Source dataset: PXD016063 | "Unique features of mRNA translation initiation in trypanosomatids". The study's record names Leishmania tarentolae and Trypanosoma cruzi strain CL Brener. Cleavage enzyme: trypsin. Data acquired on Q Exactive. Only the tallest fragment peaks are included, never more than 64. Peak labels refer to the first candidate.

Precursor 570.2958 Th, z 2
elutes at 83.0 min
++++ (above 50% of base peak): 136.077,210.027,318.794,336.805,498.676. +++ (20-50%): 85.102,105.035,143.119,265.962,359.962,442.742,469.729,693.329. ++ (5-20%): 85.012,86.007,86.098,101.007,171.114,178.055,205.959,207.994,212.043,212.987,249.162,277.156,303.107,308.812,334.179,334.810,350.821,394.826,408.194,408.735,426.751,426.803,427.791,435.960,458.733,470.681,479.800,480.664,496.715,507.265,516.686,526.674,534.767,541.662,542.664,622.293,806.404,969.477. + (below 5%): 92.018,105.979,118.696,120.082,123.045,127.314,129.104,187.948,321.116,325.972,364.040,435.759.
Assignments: 408.194 [y3] | 507.265 [y4] | 622.293 [y5] | 693.329 [y6] | 969.477 [y8] | 171.114 [b2] | 334.179 [b3] | 129.104 [y1-H2O] | 143.119 [a2] | 86.098 [immonium L/I] | 136.077 [immonium Y]
Match: GIYLADVC[Carbamidomethyl]TK, 90%
PTMs: carbamidomethylation on C8; Molecular formula: C50H82N12O16S; Precursor mass error: +6.8 ppm; Share of listed intensity explained: 21%; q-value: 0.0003; Measured neutral mass: 1138.577 Da; Residues whose order the peaks leave open: G1-I2, C8-K10